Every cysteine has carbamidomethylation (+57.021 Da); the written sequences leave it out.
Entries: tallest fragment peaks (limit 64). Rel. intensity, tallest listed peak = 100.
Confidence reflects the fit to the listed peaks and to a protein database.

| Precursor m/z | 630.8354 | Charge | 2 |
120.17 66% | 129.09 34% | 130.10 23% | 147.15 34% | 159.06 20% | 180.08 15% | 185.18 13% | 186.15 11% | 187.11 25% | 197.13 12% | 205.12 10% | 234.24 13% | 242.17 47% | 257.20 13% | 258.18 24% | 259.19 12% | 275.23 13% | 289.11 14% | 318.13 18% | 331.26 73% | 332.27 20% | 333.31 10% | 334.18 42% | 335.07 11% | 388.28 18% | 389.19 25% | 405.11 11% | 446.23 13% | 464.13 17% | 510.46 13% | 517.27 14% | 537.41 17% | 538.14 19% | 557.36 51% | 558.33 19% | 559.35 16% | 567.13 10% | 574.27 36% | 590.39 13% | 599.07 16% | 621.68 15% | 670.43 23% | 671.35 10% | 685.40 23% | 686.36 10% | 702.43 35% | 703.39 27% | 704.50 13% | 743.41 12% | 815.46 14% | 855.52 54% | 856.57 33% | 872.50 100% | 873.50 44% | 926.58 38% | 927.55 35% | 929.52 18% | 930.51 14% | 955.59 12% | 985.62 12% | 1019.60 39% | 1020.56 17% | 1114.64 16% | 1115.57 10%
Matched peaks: 147.15 (y1), 275.23 (y2), 388.28 (y3), 517.27 (y4), 574.27 (y5), 702.43 (y6), 815.46 (y7), 872.50 (y8), 1019.60 (y9), 510.46 (y9^2), 129.09 (b2), 242.17 (b3), 389.19 (b4), 446.23 (b5), 257.20 (y2-18), 258.18 (y2-17), 557.36 (y5-17), 685.40 (y6-17), 670.43 (b7-17), 855.52 (y8-17 or b9-18), 1114.64 (b11 or y10-18), 558.33 (y5-17 iso1), 671.35 (b7-17 iso1), 686.36 (y6-17 iso1), 1020.56 (y9 iso1)
Match: GAIM(ox)GIQGEIQK
P(correct): 99%
Modified residues: oxidation on M4
Elemental formula: C53H93N15O18S
Precursor error: +1.5 ppm
Share of listed intensity explained: 46%
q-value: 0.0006
Protein match: Alpha-actinin-3 (ACTN3, Q08043)
Position in protein: 580-591
Species: Homo sapiens
Neutral mass: 1259.656 Da

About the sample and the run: Source organism: Homo sapiens. Cryosections lysed in SDS buffer with sonication, reduced (TCEP), alkylated (IAA), S-Trap trypsin digestion; nano-LC C18 120 min gradient, DIA acquisition on Orbitrap with iRT standards; MaxQuant library-based LFQ. Digestion was done with trypsin. The measurements used Orbitrap Fusion Lumos as the mass spectrometer and HCD for fragmentation. Expect fragment mass errors of up to 0.5 m/z.